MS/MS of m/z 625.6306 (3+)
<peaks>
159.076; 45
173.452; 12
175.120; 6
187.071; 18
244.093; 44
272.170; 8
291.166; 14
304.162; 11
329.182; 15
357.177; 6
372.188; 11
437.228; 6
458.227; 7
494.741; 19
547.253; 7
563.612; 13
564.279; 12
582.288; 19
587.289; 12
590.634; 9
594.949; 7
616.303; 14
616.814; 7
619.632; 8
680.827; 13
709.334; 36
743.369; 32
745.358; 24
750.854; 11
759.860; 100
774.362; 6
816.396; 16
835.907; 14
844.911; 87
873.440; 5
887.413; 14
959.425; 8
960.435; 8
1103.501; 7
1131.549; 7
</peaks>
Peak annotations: no assignments
ID: no reliable match

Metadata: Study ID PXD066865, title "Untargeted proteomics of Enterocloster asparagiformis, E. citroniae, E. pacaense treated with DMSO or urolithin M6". Conditions of this sample: material: cell lysate; treatment: vehicle (DMSO); time: 4 h. Proteins were cut into peptides with trypsin. Mass spectrometer: Orbitrap Fusion.